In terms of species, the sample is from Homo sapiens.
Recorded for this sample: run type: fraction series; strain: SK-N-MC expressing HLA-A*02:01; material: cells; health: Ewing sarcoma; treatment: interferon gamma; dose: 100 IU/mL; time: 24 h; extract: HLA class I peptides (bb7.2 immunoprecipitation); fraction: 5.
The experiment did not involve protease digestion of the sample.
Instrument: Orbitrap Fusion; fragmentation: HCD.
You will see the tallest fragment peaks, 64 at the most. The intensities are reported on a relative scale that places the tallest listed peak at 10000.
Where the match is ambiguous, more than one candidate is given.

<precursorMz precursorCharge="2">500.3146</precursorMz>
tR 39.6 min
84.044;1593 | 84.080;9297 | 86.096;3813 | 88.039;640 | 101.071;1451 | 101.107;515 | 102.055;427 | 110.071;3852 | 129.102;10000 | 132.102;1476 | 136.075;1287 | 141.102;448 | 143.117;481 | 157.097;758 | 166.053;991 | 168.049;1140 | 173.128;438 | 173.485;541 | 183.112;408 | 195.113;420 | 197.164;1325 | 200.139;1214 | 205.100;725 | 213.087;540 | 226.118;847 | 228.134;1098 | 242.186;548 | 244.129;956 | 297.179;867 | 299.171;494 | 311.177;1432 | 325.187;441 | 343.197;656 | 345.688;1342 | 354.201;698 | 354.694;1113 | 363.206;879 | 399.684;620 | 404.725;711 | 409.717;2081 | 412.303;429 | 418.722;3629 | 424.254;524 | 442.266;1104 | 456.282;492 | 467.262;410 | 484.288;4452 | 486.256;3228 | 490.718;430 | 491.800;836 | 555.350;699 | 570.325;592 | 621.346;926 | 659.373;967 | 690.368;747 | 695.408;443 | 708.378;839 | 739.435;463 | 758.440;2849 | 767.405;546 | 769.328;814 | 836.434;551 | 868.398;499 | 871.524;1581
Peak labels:
84.044,imm Q-NH3
84.080,imm K-NH3
86.096,imm L/I
88.039,imm D
101.071,imm Q
101.107,a1
132.102,y1
242.186,b2
299.171,y3-H2O
456.282,b4
491.800,parent-NH3++
659.373,y6
758.440,y7
871.524,y8
Proposed peptides:
1. KIVDKVQGL - 95%
Modified residues: none; Mass error: +2.2 ppm; Intensity explained: 31%; Bonds covered: 5 of 8; Source protein: Nuclear pore complex protein Nup214 (NUP214, P35658); Position in protein: 79-87; Species: Homo sapiens; Measured neutral mass: 998.615 Da; Residues whose order the peaks leave open: K5-G8